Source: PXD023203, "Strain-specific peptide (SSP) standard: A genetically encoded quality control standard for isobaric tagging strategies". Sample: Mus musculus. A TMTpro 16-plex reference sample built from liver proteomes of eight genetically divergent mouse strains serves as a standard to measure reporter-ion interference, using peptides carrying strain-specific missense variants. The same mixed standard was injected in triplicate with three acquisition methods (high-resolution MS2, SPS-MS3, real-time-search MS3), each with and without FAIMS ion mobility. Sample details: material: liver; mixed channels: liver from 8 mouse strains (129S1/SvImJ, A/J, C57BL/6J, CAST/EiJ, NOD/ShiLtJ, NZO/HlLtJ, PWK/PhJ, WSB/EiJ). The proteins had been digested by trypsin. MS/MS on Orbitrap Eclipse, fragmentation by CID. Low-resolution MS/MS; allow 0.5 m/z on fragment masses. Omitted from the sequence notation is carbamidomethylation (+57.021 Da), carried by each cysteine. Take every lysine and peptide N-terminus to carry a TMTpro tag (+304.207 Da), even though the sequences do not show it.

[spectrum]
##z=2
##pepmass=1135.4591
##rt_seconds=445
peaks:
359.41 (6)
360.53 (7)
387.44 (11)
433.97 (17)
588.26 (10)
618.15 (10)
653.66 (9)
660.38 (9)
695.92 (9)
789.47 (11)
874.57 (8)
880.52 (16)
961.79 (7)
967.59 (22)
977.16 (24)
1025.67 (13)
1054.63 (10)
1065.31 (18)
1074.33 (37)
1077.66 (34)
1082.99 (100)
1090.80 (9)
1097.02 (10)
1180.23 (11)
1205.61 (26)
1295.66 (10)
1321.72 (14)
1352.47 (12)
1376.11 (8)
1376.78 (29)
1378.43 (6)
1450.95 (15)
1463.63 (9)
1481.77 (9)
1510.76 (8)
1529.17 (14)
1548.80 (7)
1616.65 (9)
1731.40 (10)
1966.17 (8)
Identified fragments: 433.97 b1 | 618.15 y6-18 | 660.38 b3 | 789.47 b4 | 1025.67 b16^2+ | 1065.31 y10 | 1074.33 b17-18^2+ or b17-17^2+ | 1082.99 b17^2+ | 1180.23 y11 | 1205.61 b8 | 1295.66 y12 | 1463.63 y14-18 | 1481.77 y14 | 1616.65 b12-18
ID: EPEEGEDDRDSANGEDDS [firm]
Monoisotopic mass: 2268.9063 Da; Precursor error: -1.2 ppm; Intensity explained: 47%; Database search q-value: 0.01; From protein: Heterogeneous nuclear ribonucleoproteins C1/C2 (Hnrnpc, Q9Z204); Protein positions: 296-313; Organism: Mus musculus; Measured neutral mass: 2268.904 Da